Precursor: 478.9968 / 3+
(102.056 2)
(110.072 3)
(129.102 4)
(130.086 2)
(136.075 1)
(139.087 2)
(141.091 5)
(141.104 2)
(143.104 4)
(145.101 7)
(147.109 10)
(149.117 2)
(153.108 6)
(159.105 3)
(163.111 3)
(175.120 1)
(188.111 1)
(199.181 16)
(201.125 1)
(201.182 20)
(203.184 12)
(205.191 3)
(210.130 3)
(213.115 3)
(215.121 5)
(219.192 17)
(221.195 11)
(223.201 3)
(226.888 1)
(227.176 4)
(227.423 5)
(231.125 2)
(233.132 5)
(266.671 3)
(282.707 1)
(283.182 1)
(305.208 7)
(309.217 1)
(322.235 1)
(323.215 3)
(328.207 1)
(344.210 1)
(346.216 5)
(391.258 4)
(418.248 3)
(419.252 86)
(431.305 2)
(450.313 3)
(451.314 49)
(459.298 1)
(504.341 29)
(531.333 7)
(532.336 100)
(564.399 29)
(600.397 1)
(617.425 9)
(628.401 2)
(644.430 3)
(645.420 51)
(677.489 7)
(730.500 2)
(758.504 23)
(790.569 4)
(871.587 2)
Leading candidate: (itraq8)-NLILILK(itraq8) - uncertain or (itraq8)-NIILILK(itraq8) - uncertain
The sequence fits with Ile and with Leu.
Fragment matches (best match): 199.181 = int LI-CO; 227.176 = int LI; 282.707 = y2++; 305.208 = tag ion; 391.258 = a1; 419.252 = b1; 451.314 = y1; 504.341 = a2; 532.336 = b2; 564.399 = y2; 617.425 = a3; 628.401 = b3-NH3; 645.420 = b3; 677.489 = y3; 758.504 = b4; 790.569 = y4; 871.587 = b5

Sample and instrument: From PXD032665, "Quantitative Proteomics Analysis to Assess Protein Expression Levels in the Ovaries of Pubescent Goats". The biological material was derived from Capra hircus. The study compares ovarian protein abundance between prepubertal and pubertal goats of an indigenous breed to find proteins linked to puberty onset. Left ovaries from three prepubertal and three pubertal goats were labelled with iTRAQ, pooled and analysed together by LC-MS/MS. The sample: strain: Anhui white goat; material: ovary; itraq mix: prepubertal and pubertal ovaries. Protein digestion was performed with trypsin. Acquisition was done on Q Exactive HF.